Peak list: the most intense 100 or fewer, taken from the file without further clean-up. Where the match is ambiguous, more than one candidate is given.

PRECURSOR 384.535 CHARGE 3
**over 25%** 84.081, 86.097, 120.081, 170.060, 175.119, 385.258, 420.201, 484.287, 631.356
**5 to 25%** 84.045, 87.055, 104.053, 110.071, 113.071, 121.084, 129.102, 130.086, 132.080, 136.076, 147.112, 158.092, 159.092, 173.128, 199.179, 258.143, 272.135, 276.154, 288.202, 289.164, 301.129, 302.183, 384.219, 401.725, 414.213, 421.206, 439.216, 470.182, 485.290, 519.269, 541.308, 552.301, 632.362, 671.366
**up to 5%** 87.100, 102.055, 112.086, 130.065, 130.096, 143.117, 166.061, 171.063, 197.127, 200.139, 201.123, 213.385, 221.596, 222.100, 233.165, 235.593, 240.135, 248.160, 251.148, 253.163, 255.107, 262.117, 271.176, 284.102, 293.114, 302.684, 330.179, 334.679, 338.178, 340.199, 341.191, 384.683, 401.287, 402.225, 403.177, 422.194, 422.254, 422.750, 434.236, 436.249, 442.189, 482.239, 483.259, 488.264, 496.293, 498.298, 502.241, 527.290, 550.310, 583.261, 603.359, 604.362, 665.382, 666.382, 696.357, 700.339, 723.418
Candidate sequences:
- WYHLLYEK	secure
Molecular formula: C58H78N12O13
Intensity explained: 34%
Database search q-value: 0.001
Observed mass: 1150.583 Da
Order not fixed by the main ion series: none
Fragment matches: 84.045 (immonium E-H2O), 84.081 (immonium K-NH3), 86.097 (immonium L/I), 87.100 (immonium L/I isotope), 102.055 (immonium E), 110.071 (immonium H), 129.102 (y1-H2O), 130.065 (y2-NH3++), 130.086 (y1-NH3), 136.076 (immonium Y), 147.112 (y1), 159.092 (immonium W), 258.143 (y2-H2O), 276.154 (y2), 401.725 (y6++), 402.225 (y6++ isotope), 414.213 (int YHL), 421.206 (y3-H2O), 422.194 (y3-NH3), 439.216 (y3), 483.259 (y7++), 552.301 (y4), 665.382 (y5), 666.382 (y5 isotope)
Apparently also in the isolation window: LRVDFVMNR (3+), giving 175.119 (y1), 420.201 (y3), 484.287 (b4), 519.269 (y4), 631.356 (b5)

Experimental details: Source species: Maribacter sp. MAR_2009_72. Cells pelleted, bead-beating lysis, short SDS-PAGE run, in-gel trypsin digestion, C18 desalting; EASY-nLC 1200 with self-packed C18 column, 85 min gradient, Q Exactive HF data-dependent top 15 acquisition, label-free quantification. The sample: strain: MAR_2009_72 (DSM 29384); material: cells; medium: HaHa_100V with 0.3 g/L casamino acids; treatment: galactose; dose: 2 g/L; time: harvest at OD600 0.25. Cleavage enzyme: trypsin. Instrument used: Q Exactive HF. Fragmentation used: HCD.